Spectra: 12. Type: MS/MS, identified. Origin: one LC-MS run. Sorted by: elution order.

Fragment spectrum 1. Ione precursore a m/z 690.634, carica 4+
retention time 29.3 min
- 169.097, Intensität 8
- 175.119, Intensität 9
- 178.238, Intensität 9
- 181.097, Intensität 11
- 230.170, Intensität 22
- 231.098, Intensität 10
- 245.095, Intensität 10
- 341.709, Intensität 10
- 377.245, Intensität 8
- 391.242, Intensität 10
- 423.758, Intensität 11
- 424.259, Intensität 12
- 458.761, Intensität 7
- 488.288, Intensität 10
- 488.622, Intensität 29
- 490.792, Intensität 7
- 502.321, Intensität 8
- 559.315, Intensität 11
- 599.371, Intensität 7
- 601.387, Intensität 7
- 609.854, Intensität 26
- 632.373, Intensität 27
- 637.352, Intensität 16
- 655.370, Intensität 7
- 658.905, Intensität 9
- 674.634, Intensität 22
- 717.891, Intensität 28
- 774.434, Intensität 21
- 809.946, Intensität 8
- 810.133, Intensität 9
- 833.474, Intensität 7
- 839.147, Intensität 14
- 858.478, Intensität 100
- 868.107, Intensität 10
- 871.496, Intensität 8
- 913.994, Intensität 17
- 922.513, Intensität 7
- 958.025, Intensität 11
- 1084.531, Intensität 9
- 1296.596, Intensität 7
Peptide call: M(+15.99)PSGK(+229.16)VAQPAITDNK(+229.16)DGTVTVR (95%)
Elemental formula: C112[13C]8H205N31[15N]2O38S
Neutral mass: 2758.507 Da
Peak annotations:
y1 175.119
y6 632.373
y9²⁺ 609.854
y11²⁺ 717.891
y12²⁺ 774.434
y13²⁺ 809.946
y14²⁺ 858.478
y15²⁺ 922.513
y16²⁺ 958.025
y19³⁺ 810.133
y20³⁺ 839.147
y21³⁺ 871.496
b2 245.095
b7²⁺ 458.761
y15-NH3²⁺ 913.994
b2-CH4SO 181.097
prec-CH4SO⁴⁺ 674.634
internal PA 169.097
internal SGK(+229.16) 502.321
internal PSGK(+229.16) 599.371
internal SGK(+229.16)V 601.387
tag ion 230.170

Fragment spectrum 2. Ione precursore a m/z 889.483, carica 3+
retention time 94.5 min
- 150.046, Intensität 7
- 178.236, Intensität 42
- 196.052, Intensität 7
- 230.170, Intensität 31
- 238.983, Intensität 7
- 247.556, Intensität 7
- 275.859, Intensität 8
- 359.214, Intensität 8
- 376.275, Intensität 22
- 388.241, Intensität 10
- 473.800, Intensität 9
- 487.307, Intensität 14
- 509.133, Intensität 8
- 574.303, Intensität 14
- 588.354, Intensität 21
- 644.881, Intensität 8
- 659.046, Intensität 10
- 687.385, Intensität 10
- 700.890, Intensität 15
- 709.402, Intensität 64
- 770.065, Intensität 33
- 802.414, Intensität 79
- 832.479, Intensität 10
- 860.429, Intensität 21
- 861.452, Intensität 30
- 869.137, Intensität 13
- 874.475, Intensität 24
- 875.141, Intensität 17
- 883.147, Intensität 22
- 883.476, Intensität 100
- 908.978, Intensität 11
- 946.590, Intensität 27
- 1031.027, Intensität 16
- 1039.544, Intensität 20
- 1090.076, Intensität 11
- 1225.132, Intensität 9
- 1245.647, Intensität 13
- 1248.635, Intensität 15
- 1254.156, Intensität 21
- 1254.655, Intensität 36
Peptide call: (+229.16)-GTVTPFPGFDERADAETLRK(+229.16) picked at isotope +1 (90%)
Elemental formula: C113[13C]8H191N29[15N]2O36
Neutral mass: 2665.427 Da (M+1 peak)
Peak annotations:
y1 376.275
y6 946.590
y6²⁺ 473.800
y9²⁺ 644.881
y10²⁺ 709.402
y16²⁺ 1039.544
y17²⁺ 1090.076
b2 388.241
b3 487.307
b4 588.354
b6 832.479
b10 1248.635
b14²⁺ 860.429
y10-NH3²⁺ 700.890
y14-NH3²⁺ 908.978
y16-NH3²⁺ 1031.027
prec-H2O³⁺ 883.147
prec-NH3³⁺ 883.476
tag ion 230.170

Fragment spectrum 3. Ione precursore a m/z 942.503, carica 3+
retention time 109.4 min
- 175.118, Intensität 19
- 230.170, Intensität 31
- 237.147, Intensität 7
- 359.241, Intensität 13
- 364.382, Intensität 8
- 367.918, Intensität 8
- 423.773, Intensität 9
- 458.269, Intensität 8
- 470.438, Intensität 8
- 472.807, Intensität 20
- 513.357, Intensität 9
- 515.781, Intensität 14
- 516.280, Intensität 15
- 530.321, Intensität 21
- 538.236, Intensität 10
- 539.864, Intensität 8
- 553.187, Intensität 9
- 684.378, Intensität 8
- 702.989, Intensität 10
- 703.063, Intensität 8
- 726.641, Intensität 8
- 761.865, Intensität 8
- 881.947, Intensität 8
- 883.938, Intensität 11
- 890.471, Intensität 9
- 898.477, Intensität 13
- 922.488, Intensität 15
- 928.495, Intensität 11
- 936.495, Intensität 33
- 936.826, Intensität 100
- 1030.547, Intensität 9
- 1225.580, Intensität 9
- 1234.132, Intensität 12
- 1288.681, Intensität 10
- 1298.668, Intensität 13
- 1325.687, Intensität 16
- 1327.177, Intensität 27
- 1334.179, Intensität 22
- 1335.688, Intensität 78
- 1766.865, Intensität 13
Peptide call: (+229.16)-LGLMRDDTIYENDDVK(+229.16)EAIR picked at isotope +1 (90%)
Elemental formula: C116[13C]8H204N30[15N]2O40S
Neutral mass: 2824.487 Da (M+1 peak)
Peak annotations:
y1 175.118
y3 359.241
y6²⁺ 472.807
y7²⁺ 530.321
y9 1288.681
b3 513.357
b6²⁺ 458.269
b7 1030.547
b7²⁺ 515.781
b19²⁺ 1325.687
prec-NH3³⁺ 936.495
tag ion 230.170
b7²⁺ iso1 516.280
prec-NH3³⁺ iso1 936.826

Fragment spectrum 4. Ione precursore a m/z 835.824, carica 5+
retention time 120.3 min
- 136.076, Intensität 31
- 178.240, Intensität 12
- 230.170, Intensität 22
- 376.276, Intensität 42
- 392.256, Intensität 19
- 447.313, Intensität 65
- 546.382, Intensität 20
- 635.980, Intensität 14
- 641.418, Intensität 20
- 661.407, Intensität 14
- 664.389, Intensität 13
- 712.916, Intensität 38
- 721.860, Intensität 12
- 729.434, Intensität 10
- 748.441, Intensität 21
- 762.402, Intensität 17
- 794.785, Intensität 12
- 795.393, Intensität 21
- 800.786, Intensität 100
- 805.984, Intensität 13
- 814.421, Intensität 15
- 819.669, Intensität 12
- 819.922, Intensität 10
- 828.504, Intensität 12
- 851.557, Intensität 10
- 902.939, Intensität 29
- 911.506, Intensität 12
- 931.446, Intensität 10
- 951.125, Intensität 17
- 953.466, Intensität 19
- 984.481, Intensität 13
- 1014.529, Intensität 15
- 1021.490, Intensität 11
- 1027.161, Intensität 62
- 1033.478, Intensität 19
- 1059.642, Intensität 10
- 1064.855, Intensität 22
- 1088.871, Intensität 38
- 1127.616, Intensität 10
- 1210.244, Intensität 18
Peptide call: (+229.16)-YLTNAYSRDEFTNTC(+57.02)PSDK(+229.16)EVEIAYSDVAK(+229.16) picked at isotope +1 (90%)
Elemental formula: C175[13C]12H288N41[15N]3O61S
Neutral mass: 4174.084 Da (M+1 peak)
Peak annotations:
y1 376.276
y2 447.313
y3 546.382
y4 661.407
y5 748.441
y6 911.506
b10²⁺ 721.860
b11²⁺ 795.393
b13²⁺ 902.939
b14²⁺ 953.466
b15²⁺ 1033.478
b20³⁺ 951.125
b22³⁺ 1027.161
b23³⁺ 1064.855
b27³⁺ 1210.244
imm Y 136.076
tag ion 230.170

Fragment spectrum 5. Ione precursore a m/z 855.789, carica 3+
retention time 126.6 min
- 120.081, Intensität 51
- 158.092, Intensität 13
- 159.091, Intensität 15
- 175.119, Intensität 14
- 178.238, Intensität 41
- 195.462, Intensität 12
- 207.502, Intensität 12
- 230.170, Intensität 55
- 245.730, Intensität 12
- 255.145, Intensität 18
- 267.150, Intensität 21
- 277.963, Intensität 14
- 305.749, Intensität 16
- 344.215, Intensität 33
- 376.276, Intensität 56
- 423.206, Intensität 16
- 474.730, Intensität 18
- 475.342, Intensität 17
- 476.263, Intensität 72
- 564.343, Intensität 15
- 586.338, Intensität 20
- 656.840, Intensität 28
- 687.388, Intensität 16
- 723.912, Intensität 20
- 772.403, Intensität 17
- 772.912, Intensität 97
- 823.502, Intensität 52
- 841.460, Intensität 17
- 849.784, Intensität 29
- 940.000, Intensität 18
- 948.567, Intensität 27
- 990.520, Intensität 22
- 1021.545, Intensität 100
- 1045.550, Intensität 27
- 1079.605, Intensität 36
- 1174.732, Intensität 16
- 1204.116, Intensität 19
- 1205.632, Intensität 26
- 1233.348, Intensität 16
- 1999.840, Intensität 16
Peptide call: (+229.16)-NLETPQC(+57.02)K(+229.16)N(+0.98)GFLLDGFPR (90%)
Elemental formula: C109[13C]8H183N27[15N]2O33S
Neutral mass: 2564.345 Da
Peak annotations:
y1 175.119
y4 476.263
y9 1021.545
y14²⁺ 940.000
y15²⁺ 990.520
b1 344.215
b3 586.338
b4 687.388
b9²⁺ 772.912
b14²⁺ 1045.550
y1-NH3 158.092
y2-NH3 255.145
prec-H2O³⁺ 849.784
imm F 120.081
tag ion 230.170

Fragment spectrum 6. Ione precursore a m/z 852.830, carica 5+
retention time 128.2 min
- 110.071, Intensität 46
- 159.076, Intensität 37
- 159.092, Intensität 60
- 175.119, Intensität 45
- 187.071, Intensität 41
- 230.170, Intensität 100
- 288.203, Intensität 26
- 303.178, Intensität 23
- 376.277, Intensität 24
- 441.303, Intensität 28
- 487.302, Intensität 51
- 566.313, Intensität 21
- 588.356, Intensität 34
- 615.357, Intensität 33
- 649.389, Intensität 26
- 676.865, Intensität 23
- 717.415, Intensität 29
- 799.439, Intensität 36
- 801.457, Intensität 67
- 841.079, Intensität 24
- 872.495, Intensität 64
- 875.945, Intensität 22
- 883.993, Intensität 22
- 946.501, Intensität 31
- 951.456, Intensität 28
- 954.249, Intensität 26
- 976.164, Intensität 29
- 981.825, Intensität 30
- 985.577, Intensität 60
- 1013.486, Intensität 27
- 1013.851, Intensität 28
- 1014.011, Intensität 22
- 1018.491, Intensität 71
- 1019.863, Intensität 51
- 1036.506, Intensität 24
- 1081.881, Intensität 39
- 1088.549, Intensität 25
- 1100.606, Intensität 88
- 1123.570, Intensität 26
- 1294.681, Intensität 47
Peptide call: DADETK(+229.16)EWIEEK(+229.16)NQALNTDNYGHDLASVQALQR (90%)
Elemental formula: C177[13C]8H289N49[15N]2O64
Neutral mass: 4259.114 Da
Peak annotations:
y1 175.119
y2 303.178
y4 487.302
y5 615.357
y7 801.457
y8 872.495
y9 985.577
y10 1100.606
y12 1294.681
y17²⁺ 951.456
y24³⁺ 981.825
b2 187.071
b7 1018.491
b15²⁺ 1123.570
a2 159.076
internal ETK(+229.16) 588.356
imm H 110.071
imm W 159.092
tag ion 230.170

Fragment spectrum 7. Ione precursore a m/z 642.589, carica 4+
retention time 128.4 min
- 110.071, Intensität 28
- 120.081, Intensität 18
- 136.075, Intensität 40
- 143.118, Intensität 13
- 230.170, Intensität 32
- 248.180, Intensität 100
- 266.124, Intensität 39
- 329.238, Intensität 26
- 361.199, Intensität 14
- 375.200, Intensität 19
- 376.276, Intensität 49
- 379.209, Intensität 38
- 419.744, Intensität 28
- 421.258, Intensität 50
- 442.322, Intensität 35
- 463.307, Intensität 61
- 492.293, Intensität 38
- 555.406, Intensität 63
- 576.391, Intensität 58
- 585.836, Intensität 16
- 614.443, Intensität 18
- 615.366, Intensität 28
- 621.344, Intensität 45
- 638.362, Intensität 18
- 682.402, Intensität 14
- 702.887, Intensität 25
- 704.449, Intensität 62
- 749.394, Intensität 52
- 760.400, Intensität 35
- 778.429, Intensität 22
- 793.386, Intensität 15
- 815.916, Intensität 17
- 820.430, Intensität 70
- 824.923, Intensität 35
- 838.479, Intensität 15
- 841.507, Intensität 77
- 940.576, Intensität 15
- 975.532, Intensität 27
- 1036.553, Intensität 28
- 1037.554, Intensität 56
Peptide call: HQILEQAVEDYAETVHQLSK(+229.16) (99%)
Elemental formula: C110[13C]4H180N29[15N]O37
Neutral mass: 2566.327 Da
Peak annotations:
y1 376.276
y2 463.307
y3 576.391
y4 704.449
y5 841.507
y5²⁺ 421.258
y6 940.576
y8²⁺ 585.836
y10²⁺ 702.887
y11²⁺ 760.400
y12²⁺ 824.923
b2 266.124
b3 379.209
b4 492.293
b6 749.394
b6²⁺ 375.200
b7 820.430
y12-H2O²⁺ 815.916
b3-H2O 361.199
imm H 110.071
imm Y 136.075
tag ion 230.170

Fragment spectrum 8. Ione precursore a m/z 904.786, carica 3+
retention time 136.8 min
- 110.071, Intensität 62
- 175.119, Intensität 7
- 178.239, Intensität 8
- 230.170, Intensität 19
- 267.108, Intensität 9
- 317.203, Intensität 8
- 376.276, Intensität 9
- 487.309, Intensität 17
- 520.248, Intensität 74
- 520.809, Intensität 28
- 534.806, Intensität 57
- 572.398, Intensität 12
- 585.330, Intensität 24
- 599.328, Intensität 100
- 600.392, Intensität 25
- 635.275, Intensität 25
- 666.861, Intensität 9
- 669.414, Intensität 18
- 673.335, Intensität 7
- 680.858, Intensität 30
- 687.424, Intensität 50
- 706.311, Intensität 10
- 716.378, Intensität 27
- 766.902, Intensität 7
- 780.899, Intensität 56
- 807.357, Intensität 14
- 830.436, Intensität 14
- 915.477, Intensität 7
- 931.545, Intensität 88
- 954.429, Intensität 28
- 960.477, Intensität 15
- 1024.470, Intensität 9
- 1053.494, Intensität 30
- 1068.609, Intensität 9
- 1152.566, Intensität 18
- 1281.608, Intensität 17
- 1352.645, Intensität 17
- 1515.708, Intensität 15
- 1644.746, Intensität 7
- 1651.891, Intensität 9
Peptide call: (+229.16)-SLGISPFHEYAEVVFTAN(+0.98)NSGSR (98%)
Elemental formula: C118[13C]4H183N30[15N]O39
Neutral mass: 2711.336 Da
Peak annotations:
y1 175.119
y5 520.248
y6 635.275
y7 706.311
y8 807.357
y9 954.429
y10 1053.494
y11 1152.566
y12 1281.608
y13 1352.645
y14 1515.708
y15 1644.746
b1 317.203
b3 487.309
b4 600.392
b5 687.424
b7 931.545
b8 1068.609
b8²⁺ 534.806
b9²⁺ 599.328
b10²⁺ 680.858
b11²⁺ 716.378
b12²⁺ 780.899
b13²⁺ 830.436
b5-H2O 669.414
a4 572.398
internal HE 267.108
imm H 110.071
tag ion 230.170

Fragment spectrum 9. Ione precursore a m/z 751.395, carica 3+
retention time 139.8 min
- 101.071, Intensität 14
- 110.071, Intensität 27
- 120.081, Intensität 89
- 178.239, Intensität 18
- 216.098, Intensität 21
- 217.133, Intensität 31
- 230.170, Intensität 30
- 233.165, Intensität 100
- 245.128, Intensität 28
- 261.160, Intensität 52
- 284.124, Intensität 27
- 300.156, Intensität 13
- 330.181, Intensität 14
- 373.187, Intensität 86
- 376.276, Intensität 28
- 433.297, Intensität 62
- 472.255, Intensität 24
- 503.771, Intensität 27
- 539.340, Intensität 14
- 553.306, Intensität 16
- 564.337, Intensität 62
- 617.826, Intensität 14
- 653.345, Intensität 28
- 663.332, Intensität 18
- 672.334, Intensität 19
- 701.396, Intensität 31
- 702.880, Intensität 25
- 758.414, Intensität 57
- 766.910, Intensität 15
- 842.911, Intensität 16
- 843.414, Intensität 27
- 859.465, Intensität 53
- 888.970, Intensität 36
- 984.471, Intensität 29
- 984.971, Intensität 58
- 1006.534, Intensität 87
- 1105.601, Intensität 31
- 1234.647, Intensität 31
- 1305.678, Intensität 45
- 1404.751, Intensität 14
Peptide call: FLSQPFQVAEVFTGHMGK(+229.16) (99%)
Elemental formula: C102[13C]4H159N24[15N]O27S
Neutral mass: 2251.163 Da
Peak annotations:
y1 376.276
y2 433.297
y3 564.337
y4 701.396
y5 758.414
y6 859.465
y7 1006.534
y7²⁺ 503.771
y8 1105.601
y8²⁺ 553.306
y9 1234.647
y9²⁺ 617.826
y10 1305.678
y10²⁺ 653.345
y11 1404.751
y11²⁺ 702.880
y12²⁺ 766.910
y14²⁺ 888.970
b2 261.160
b3-H2O 330.181
a2 233.165
internal SQ 216.098
internal PF-CO 217.133
internal PF 245.128
internal VAE 300.156
internal QPF 373.187
internal PFQV 472.255
internal PFQVAE 672.334
imm Q 101.071
imm H 110.071
imm F 120.081
tag ion 230.170

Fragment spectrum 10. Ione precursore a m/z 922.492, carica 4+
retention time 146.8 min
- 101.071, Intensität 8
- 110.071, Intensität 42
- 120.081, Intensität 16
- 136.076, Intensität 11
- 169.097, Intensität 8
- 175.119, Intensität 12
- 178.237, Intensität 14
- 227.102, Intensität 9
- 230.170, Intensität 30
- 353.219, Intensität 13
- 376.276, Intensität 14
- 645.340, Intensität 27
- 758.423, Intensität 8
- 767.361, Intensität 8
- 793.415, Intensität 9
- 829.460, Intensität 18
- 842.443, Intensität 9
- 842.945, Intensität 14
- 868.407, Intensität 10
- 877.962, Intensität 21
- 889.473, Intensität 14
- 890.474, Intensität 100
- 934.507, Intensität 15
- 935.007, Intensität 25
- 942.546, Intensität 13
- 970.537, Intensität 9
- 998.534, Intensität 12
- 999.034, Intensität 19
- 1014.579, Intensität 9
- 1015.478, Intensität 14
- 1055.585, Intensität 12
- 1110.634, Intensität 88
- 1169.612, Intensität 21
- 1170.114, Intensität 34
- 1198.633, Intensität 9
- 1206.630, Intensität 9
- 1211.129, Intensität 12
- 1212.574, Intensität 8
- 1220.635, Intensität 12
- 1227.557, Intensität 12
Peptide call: (+229.16)-TC(+57.02)FETFPDK(+229.16)VAIQLNDTHPALAIPELMR picked at isotope +1 (85%); alternatively (+229.16)-TC(+57.02)FETFPDK(+229.16)VAIQLN(+0.98)DTHPALAIPELMR (5%)
Elemental formula: C160[13C]8H267N39[15N]2O47S2
Neutral mass: 3685.939 Da (M+1 peak)
Peak annotations for the leading candidate:
y1 175.119
y5 645.340
y6 758.423
y7 829.460
y8 942.546
y10 1110.634
b4 767.361
b5 868.407
b6 1015.478
b8 1227.557
b10²⁺ 842.443
b11²⁺ 877.962
b12²⁺ 934.507
b13²⁺ 998.534
b16²⁺ 1169.612
b17-H2O²⁺ 1211.129
internal PA 169.097
internal PE 227.102
internal PALA 353.219
imm Q 101.071
imm H 110.071
imm F 120.081
tag ion 230.170
b10²⁺ iso1 842.945
b12²⁺ iso1 935.007
b13²⁺ iso1 999.034
b16²⁺ iso1 1170.114

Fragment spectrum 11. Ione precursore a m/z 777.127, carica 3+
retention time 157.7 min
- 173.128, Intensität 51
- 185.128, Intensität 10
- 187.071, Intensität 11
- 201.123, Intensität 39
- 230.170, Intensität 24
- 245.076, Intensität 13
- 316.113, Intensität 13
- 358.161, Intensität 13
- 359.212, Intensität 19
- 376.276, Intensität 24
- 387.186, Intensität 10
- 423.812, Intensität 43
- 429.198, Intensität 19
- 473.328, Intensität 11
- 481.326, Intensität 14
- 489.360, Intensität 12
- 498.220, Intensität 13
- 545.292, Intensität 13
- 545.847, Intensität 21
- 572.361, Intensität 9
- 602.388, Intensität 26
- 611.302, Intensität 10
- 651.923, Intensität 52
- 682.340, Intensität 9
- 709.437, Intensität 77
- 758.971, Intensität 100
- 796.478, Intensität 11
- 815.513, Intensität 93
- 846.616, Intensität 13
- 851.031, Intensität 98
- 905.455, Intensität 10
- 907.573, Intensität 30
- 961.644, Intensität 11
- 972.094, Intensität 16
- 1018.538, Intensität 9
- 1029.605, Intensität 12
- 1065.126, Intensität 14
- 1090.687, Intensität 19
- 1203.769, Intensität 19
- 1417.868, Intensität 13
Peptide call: SLADELALVDVLEDK(+229.16)LK(+229.16) (99%)
Elemental formula: C99[13C]8H183N21[15N]2O33
Neutral mass: 2328.359 Da
Peak annotations:
y1 376.276
y2 489.360
y3 846.616
y3²⁺ 423.812
y4 961.644
y4²⁺ 481.326
y5 1090.687
y5²⁺ 545.847
y6 1203.769
y6²⁺ 602.388
y7²⁺ 651.923
y8 1417.868
y8²⁺ 709.437
y9²⁺ 758.971
y10²⁺ 815.513
y11²⁺ 851.031
y12²⁺ 907.573
y13²⁺ 972.094
y14²⁺ 1029.605
y15²⁺ 1065.126
b2 201.123
b4 387.186
b5-H2O 498.220
b6-H2O 611.302
b7-H2O 682.340
a2 173.128
internal LA 185.128
internal AD 187.071
internal DE 245.076
internal ADE 316.113
internal DEL 358.161
internal LADE 429.198
tag ion 230.170

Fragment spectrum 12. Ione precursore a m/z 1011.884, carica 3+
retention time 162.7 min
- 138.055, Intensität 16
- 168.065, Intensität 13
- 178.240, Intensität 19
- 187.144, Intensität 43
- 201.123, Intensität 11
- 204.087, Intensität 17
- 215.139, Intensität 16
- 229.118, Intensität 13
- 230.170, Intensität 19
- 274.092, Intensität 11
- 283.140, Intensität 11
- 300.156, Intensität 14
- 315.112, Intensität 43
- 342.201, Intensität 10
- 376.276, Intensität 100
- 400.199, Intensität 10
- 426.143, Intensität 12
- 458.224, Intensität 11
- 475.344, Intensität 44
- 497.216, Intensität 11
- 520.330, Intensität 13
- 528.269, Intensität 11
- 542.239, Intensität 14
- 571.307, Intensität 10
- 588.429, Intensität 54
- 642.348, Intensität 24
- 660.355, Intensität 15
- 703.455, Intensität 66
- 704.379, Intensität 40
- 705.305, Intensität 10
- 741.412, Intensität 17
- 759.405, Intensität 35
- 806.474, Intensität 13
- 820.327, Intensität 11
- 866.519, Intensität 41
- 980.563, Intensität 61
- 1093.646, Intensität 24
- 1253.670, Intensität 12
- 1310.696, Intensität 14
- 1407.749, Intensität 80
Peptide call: TISSSLAVVDLIDAIQPGC(+57.02)INYDLVK(+229.16) (90%)
Elemental formula: C132[13C]4H226N31[15N]O43S
Neutral mass: 3032.630 Da
Peak annotations:
y1 376.276
y2 475.344
y3 588.429
y4 703.455
y5 866.519
y6 980.563
y7 1093.646
y8 1253.670
y9 1310.696
y10 1407.749
y10²⁺ 704.379
b2 215.139
b7 660.355
y11-H2O²⁺ 759.405
b5-H2O 458.224
b6-H2O 571.307
b7-H2O 642.348
b8-H2O 741.412
a2 187.144
internal IS 201.123
internal DL 229.118
internal QPG 283.140
internal IDA 300.156
internal PGC(+57.02) 315.112
internal DLI 342.201
internal PGC(+57.02)IN 542.239
internal PGC(+57.02)INY 705.305
tag ion 230.170

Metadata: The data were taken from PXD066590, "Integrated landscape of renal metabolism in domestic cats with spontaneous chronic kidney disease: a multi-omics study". Organism(s): Felis catus. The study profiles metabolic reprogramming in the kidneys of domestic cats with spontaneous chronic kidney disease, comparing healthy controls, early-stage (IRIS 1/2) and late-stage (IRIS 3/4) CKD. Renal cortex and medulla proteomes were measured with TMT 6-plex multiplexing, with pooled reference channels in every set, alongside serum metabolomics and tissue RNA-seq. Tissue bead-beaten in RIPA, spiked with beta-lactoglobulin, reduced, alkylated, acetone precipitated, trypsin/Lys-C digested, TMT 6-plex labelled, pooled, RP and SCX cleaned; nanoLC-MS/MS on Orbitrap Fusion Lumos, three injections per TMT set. Conditions of this sample: material: kidney medulla. Cleavage enzyme: trypsin. Spectra from Orbitrap Fusion Lumos.